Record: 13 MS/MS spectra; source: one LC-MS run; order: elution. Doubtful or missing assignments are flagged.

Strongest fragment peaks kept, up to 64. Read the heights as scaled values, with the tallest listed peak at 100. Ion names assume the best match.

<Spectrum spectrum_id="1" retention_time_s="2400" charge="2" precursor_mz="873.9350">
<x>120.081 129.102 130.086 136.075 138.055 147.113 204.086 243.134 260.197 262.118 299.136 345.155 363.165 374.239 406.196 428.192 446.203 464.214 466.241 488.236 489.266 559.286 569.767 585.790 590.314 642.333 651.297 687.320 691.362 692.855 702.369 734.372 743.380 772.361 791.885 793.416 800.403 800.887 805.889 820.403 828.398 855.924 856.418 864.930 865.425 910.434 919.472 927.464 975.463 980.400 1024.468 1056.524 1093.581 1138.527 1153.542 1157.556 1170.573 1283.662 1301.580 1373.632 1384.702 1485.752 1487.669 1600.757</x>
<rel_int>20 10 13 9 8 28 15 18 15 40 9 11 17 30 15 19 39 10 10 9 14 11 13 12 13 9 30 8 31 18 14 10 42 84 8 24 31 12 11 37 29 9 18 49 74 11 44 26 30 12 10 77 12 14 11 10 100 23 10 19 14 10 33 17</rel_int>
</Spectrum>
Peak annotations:
147.113  y1
260.197  y2
374.239  y3
489.266  y4
590.314  y5
691.362  y6
820.403  y7
919.472  y8
1170.573  y10
585.790  y10++
1283.662  y11
642.333  y11++
1384.702  y12
692.855  y12++
1485.752  y13
743.380  y13++
800.403  y14++
262.118  b2
363.165  b3
464.214  b4
828.398  b7
927.464  b8
1157.556  b10
1373.632  b12
687.320  b12++
1487.669  b13
1600.757  b14
800.887  b14++
129.102  y1-H2O
130.086  y1-NH3
1153.542  y10-NH3
734.372  y13-H2O++
345.155  b3-H2O
446.203  b4-H2O
559.286  b5-H2O
910.434  b8-NH3
791.885  b14-H2O++
864.930  prec-H2O++
865.425  prec-NH3++
466.241  int. TINH
120.081  immonium F
Sequence: FNTTINHVETTN[Deamidated]NIK (high)
Modifications: deamidation on N12 | Monoisotopic mass: 1745.8584 Da

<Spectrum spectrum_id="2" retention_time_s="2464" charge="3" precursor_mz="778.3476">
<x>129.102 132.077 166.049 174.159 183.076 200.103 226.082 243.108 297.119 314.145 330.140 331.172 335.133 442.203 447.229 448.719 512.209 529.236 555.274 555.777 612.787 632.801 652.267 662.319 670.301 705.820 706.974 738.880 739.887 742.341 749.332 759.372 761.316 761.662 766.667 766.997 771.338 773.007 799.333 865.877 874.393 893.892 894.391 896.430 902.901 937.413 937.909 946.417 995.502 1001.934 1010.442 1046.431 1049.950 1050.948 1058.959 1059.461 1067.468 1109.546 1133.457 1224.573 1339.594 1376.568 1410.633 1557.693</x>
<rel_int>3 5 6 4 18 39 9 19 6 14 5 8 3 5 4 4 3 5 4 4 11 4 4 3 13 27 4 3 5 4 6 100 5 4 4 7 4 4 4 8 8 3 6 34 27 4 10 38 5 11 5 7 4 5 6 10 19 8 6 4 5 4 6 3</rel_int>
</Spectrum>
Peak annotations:
447.229  y4
662.319  y6
759.372  y7
896.430  y8
448.719  y8++
995.502  y9
1109.546  y10
555.274  y10++
1224.573  y11
612.787  y11++
1339.594  y12
670.301  y12++
1410.633  y13
705.820  y13++
1557.693  y14
874.393  y15++
902.901  y16++
946.417  y17++
1010.442  y18++
1067.468  y19++
200.103  b2
314.145  b3
442.203  b4
529.236  b5
742.341  y7-NH3
865.877  y15-NH3++
893.892  y16-H2O++
894.391  y16-NH3++
937.413  y17-H2O++
937.909  y17-NH3++
1001.934  y18-NH3++
1058.959  y19-NH3++
183.076  b2-NH3
297.119  b3-NH3
512.209  b5-NH3
243.108  int. QN
330.140  int. NQS
335.133  int. SGW[Trp->Kynurenin]
555.777  y10++ isotope
1059.461  y19-NH3++ isotope
Sequence: AQNQSGW[Trp->Kynurenin]FADDNVHPNTTGNR (fairly high)
Modifications: oxidation to kynurenine on W7 | Monoisotopic mass: 2332.0217 Da

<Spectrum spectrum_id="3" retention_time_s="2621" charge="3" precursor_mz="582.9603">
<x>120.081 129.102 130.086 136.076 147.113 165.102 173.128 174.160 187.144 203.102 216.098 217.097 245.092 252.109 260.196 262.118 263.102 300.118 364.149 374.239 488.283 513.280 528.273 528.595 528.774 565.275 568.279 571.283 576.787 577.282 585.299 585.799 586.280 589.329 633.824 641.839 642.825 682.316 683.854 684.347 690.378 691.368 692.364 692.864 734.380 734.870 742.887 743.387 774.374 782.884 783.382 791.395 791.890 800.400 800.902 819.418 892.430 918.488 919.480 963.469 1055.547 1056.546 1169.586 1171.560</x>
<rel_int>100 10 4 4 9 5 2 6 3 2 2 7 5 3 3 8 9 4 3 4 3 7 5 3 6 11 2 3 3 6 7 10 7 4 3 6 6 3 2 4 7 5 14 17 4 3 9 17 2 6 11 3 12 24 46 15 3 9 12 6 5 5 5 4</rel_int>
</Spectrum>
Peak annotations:
147.113  y1
260.196  y2
374.239  y3
488.283  y4
589.329  y5
690.378  y6
819.418  y7
918.488  y8
1055.547  y9
528.273  y9++
1169.586  y10
585.299  y10++
641.839  y11++
692.364  y12++
742.887  y13++
800.400  y14++
263.102  b2
364.149  b3
129.102  y1-H2O
130.086  y1-NH3
576.787  y10-NH3++
683.854  y12-NH3++
734.380  y13-NH3++
791.395  y14-H2O++
245.092  b2-H2O
577.282  prec-NH3+++
203.102  int. TT
216.098  int. TN
252.109  int. NH
120.081  immonium F
528.774  y9++ isotope
585.799  y10++ isotope
692.864  y12++ isotope
1056.546  y9 isotope
Sequence: FN[Deamidated]TTINHVETTNNIK (fairly high)
Modifications: deamidation on N2 | Monoisotopic mass: 1745.8584 Da

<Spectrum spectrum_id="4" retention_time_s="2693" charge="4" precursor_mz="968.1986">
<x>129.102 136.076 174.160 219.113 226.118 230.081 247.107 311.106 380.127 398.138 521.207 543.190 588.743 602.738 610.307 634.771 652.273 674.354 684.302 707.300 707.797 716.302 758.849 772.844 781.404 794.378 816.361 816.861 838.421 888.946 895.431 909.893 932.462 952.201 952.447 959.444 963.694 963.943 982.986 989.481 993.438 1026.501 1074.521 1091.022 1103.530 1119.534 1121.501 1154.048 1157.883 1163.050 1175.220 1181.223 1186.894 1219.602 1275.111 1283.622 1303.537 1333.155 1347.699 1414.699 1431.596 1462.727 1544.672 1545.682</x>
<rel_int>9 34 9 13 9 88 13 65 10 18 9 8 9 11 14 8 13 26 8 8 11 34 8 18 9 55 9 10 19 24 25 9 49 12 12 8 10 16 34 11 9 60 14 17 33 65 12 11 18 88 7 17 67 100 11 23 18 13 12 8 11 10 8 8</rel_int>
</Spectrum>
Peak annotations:
794.378  y7
895.431  y8
1219.602  y11
610.307  y11++
1347.699  y12
674.354  y12++
1462.727  y13
781.404  y14++
838.421  y15++
888.946  y16++
932.462  y17++
982.986  y18++
1026.501  y19++
1091.022  y20++
1119.534  y21++
1163.050  y22++
1283.622  y24++
1333.155  y25++
1074.521  y30+++
1103.530  y31+++
1157.883  y32+++
1186.894  y33+++
311.106  b2
398.138  b3
521.207  b9++
602.738  b10++
1303.537  b11
652.273  b11++
1431.596  b12
716.302  b12++
1544.672  b13
772.844  b13++
816.361  b14++
1154.048  y22-H2O++
1275.111  y24-NH3++
247.107  b2-CH4SO
380.127  b3-H2O
543.190  b4-H2O
707.300  b12-H2O++
963.694  prec-NH3++++
226.118  int. PQ
136.076  immonium Y
707.797  b12-H2O++ isotope
816.861  b14++ isotope
963.943  prec-NH3++++ isotope
1545.682  b13 isotope
Sequence: YM[Oxidation]SYSGAQHYVQISGESTSTNVDKPQVTPQSGSYR via the M+1 peak (high)
Modifications: oxidation on M2 | Monoisotopic mass: 3867.7646 Da

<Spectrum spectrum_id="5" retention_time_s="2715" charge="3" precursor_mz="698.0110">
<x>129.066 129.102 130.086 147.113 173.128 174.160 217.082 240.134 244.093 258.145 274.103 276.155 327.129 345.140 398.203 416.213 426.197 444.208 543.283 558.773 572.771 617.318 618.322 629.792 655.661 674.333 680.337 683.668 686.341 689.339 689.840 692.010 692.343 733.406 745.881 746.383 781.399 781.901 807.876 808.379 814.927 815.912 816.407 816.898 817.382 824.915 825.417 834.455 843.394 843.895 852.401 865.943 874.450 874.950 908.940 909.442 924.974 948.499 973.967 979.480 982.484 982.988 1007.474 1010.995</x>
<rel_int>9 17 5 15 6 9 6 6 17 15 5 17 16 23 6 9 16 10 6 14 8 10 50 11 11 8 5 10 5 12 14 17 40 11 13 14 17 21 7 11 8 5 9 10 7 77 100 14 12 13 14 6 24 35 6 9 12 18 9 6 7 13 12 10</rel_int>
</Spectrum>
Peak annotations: none
Sequence: unidentified

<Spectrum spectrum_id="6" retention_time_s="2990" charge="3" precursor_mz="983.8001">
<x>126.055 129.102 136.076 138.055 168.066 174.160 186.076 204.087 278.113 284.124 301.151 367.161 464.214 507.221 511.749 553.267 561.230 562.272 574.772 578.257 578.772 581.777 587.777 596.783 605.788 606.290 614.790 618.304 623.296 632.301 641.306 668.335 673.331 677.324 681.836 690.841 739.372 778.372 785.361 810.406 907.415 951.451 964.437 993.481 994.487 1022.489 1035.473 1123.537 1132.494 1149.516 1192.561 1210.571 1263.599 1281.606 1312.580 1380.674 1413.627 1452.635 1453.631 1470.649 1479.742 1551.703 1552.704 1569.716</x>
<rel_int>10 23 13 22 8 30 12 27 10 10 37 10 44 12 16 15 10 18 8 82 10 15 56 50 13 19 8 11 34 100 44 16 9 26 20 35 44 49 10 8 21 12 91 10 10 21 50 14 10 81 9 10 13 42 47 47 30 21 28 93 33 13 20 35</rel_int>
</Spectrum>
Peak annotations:
301.151  y3
464.214  y4
578.257  y5
677.324  y6
778.372  y7
907.415  y8
964.437  y9
1035.473  y10
1149.516  y11
1312.580  y12
1413.627  y13
1470.649  y14
1569.716  y15
785.361  y15++
668.335  b6
739.372  b7
951.451  b9
1022.489  b10
511.749  b10++
1123.537  b11
562.272  b11++
1210.571  b12
605.788  b12++
1281.606  b13
641.306  b13++
1380.674  b14
690.841  b14++
1479.742  b15
993.481  b20++
129.102  y1-H2O
284.124  y3-NH3
561.230  y5-NH3
1132.494  y11-NH3
1452.635  y14-H2O
1453.631  y14-NH3
1551.703  y15-H2O
1552.704  y15-NH3
553.267  b11-H2O++
1192.561  b12-H2O
596.783  b12-H2O++
1263.599  b13-H2O
632.301  b13-H2O++
681.836  b14-H2O++
810.406  b17-H2O++
278.113  int. YN
136.076  immonium Y
606.290  b12++ isotope
Sequence: TTTIHNAPDATSAVVGTYNAGETVNYN[Ammonia-loss]GK (medium)

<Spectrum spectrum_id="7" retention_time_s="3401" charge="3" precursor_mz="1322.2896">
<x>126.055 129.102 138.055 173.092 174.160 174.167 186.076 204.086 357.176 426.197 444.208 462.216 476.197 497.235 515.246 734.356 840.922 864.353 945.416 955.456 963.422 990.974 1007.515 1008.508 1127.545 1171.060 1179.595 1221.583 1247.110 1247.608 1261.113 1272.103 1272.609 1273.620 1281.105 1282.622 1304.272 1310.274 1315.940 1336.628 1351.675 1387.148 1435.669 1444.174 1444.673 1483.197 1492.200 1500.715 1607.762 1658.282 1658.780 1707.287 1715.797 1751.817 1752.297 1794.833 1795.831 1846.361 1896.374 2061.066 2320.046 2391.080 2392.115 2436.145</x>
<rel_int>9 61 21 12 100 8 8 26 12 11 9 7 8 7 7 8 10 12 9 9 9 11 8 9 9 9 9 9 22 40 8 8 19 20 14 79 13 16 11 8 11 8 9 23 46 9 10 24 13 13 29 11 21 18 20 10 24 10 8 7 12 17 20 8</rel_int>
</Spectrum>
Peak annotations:
1007.515  y9
1179.595  y11
1351.675  y13
840.922  y16++
955.456  y18++
990.974  y19++
1127.545  y22++
1171.060  y23++
1221.583  y24++
1272.103  y25++
1336.628  y26++
1387.148  y27++
1444.174  y28++
1500.715  y29++
1607.762  y31++
1658.282  y32++
1715.797  y33++
1794.833  y35++
173.092  b2
462.216  b5
864.353  b9
963.422  b10
129.102  y1-H2O
1435.669  y28-NH3++
1492.200  y29-NH3++
1707.287  y33-NH3++
357.176  b4-H2O
444.208  b5-H2O
515.246  b6-H2O
945.416  b10-H2O
1315.940  prec-NH3+++
1272.609  y25++ isotope
1444.673  y28++ isotope
1658.780  y32++ isotope
Sequence: TATTSADTDVLNTETTSSSVANDLTDATTASQTRTETGK via the M+2 peak (high)
Modifications: none | Monoisotopic mass: 3961.8360 Da

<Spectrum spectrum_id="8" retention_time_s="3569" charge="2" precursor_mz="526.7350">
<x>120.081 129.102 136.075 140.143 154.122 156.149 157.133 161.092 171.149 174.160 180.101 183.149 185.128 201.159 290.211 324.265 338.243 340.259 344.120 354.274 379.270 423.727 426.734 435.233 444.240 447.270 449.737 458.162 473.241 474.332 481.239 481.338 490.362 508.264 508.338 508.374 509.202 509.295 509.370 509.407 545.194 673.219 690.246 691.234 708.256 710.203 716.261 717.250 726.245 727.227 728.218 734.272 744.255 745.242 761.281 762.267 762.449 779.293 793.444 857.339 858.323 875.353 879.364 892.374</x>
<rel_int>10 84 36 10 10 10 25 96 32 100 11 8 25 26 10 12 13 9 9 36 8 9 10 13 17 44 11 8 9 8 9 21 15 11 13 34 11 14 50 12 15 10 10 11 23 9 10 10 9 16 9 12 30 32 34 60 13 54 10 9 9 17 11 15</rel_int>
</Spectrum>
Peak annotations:
161.092  y2
344.120  b3
458.162  b4
545.194  b5
708.256  b6
779.293  b7
892.374  b8
690.246  b6-H2O
691.234  b6-NH3
761.281  b7-H2O
762.267  b7-NH3
875.353  b8-NH3
136.075  immonium Y
Sequence: NN[Deamidated]NNSYALAA (low); alternatively N[Deamidated]NNNSYALAA (very low); alternatively NNN[Deamidated]NSYALAA (very low)
From protein: Proteolysis tag peptide encoded by tmRNA Lacto_plant_CNRZ21 (tmRNA Lacto_plant_CNRZ21, V6CIM4)

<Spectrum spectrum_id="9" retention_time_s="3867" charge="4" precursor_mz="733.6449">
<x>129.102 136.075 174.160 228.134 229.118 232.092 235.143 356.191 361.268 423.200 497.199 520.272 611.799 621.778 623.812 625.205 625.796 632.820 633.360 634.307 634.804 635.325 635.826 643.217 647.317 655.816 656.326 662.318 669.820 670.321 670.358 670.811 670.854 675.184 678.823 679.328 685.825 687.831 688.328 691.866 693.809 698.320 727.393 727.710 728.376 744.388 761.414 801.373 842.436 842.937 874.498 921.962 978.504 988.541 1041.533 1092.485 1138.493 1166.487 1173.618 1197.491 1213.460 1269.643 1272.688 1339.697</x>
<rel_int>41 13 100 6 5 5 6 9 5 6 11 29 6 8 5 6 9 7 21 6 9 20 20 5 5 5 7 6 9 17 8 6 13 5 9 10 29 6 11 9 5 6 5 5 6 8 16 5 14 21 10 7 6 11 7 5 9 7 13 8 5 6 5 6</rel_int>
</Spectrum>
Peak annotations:
520.272  y6
633.360  y7
761.414  y8
874.498  y9
988.541  y10
1173.618  y12
1272.688  y13
228.134  b2
356.191  b3
1041.533  b10
1269.643  b12
635.325  b12++
691.866  b13++
129.102  y1-H2O
744.388  y8-NH3
136.075  immonium Y
635.826  b12++ isotope
Sequence: LNQIKASDGNIDLIYVGQNLQIGGSATK via the M+1 peak (fairly high)
Modifications: none | Monoisotopic mass: 2929.5509 Da

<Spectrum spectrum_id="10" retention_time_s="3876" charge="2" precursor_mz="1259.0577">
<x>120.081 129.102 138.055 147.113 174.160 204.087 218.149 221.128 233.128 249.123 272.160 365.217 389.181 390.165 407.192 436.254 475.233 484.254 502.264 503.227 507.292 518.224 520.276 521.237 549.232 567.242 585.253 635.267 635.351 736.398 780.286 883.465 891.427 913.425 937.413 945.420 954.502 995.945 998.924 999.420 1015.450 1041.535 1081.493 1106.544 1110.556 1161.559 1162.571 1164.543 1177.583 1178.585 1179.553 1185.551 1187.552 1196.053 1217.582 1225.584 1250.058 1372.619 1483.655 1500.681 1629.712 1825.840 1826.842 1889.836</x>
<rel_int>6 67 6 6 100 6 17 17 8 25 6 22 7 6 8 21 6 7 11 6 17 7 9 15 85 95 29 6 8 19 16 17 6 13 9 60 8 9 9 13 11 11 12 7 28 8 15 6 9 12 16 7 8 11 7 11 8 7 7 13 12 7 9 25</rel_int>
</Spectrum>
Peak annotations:
147.113  y1
218.149  y2
365.217  y3
436.254  y4
507.292  y5
635.351  y6
736.398  y7
883.465  y8
954.502  y9
1041.535  y10
129.102  y1-H2O
120.081  immonium F
Sequence: TYLGTPYEQM[Oxidation]DC[Carbamidomethyl]SAFTQAAFAK via the M+1 peak (fairly high)
Modifications: oxidation on M10 and carbamidomethylation on C12 | Monoisotopic mass: 2515.1036 Da

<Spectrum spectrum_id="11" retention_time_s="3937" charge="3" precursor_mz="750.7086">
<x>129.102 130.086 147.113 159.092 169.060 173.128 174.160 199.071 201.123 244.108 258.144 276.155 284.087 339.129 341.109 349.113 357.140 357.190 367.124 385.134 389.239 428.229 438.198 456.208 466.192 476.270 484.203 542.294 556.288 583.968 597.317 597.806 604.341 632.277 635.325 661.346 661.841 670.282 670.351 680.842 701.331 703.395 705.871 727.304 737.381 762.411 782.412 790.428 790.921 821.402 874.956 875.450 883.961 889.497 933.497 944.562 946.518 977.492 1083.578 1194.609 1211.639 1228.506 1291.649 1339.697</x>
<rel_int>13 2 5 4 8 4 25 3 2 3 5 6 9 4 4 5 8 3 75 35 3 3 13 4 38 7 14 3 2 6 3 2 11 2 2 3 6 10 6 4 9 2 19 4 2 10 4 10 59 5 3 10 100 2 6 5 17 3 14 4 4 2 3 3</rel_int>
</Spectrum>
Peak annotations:
147.113  y1
276.155  y2
389.239  y3
476.270  y4
703.395  y6
790.428  y7
889.497  y8
946.518  y9
1083.578  y10
542.294  y10++
1211.639  y11
1339.697  y12
670.351  y12++
705.871  y13++
762.411  y14++
790.921  y15++
883.961  y16++
933.497  y17++
169.060  b2
284.087  b3
385.134  b4
484.203  b5
670.282  b6
727.304  b7
129.102  y1-H2O
130.086  y1-NH3
258.144  y2-H2O
1194.609  y11-NH3
597.317  y11-H2O++
597.806  y11-NH3++
661.346  y12-H2O++
661.841  y12-NH3++
782.412  y15-NH3++
874.956  y16-H2O++
875.450  y16-NH3++
367.124  b4-H2O
466.192  b5-H2O
357.140  a4
456.208  a5
173.128  int. TV-CO
201.123  int. TV
244.108  int. WG
357.190  int. WGL
428.229  int. WGLA
159.092  immonium W
Sequence: AN[Ammonia-loss]DTVWGLAQQHGVSVQSIEK (medium)

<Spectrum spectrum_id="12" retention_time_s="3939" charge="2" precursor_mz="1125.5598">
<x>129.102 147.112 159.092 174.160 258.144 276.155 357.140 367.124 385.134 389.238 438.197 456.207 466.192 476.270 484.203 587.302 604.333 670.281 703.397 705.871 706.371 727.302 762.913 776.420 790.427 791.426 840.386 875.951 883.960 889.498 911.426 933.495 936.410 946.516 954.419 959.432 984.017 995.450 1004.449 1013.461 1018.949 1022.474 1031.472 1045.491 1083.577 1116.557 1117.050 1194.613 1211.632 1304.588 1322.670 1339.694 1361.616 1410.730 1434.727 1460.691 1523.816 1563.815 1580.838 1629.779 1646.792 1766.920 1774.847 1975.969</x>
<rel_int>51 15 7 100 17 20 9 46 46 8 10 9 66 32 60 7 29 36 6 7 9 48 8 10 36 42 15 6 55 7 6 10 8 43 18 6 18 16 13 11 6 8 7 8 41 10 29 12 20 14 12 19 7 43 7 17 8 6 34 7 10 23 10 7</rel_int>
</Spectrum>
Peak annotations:
147.112  y1
276.155  y2
389.238  y3
476.270  y4
604.333  y5
703.397  y6
790.427  y7
889.498  y8
946.516  y9
1083.577  y10
1211.632  y11
1339.694  y12
1410.730  y13
705.871  y13++
1523.816  y14
1580.838  y15
1766.920  y16
883.960  y16++
933.495  y17++
984.017  y18++
385.134  b4
484.203  b5
670.281  b6
727.302  b7
840.386  b8
911.426  b9
1304.588  b12
1361.616  b13
1460.691  b14
1646.792  b16
1774.847  b17
129.102  y1-H2O
258.144  y2-H2O
587.302  y5-NH3
1194.613  y11-NH3
1322.670  y12-NH3
1563.815  y15-NH3
367.124  b4-H2O
466.192  b5-H2O
357.140  a4
456.207  a5
1116.557  prec-H2O++
1117.050  prec-NH3++
159.092  immonium W
706.371  y13++ isotope
Sequence: AN[Ammonia-loss]DTVWGLAQQHGVSVQSIEK (medium)

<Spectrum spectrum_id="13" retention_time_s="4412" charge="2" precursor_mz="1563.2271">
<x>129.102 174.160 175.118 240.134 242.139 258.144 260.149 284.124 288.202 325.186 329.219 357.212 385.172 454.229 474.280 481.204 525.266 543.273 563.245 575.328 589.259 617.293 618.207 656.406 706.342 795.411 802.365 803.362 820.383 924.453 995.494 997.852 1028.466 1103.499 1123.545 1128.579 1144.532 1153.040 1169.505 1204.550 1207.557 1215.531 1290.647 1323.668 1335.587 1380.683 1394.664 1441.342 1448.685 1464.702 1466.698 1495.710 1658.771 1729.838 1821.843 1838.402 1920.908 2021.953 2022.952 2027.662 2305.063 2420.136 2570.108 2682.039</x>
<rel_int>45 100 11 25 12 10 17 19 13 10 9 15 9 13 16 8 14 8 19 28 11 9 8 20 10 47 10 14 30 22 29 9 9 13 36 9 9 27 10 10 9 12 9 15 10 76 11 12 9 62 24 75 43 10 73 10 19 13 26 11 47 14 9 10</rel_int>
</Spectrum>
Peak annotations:
175.118  y1
288.202  y2
474.280  y3
575.328  y4
795.411  y6
924.453  y7
995.494  y8
1123.545  y9
1323.668  y11
1380.683  y12
1495.710  y13
1658.771  y14
1821.843  y15
1920.908  y16
2021.953  y17
2305.063  y20
1153.040  y20++
258.144  b3
357.212  b4
543.273  b6
706.342  b7
820.383  b8
1103.499  b11
1204.550  b12
1144.532  y20-NH3++
240.134  b3-H2O
525.266  b6-H2O
802.365  b8-H2O
803.362  b8-NH3
329.219  a4
284.124  int. PGE
385.172  int. PGET
2022.952  y17 isotope
Sequence: ASVVGEYNPGETVYYN[Deamidated]GTVQAEGYTWLR via the M+1 peak (fairly high)
Modifications: deamidation on N16 | Monoisotopic mass: 3123.4462 Da

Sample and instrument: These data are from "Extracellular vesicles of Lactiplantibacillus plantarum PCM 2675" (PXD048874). Experimental condition: organism: Lactiplantibacillus plantarum; strain: PCM 2675; material: extracellular vesicles; medium: MRS agar. Proteins were cut into peptides with trypsin. These spectra were measured on Q Exactive HF.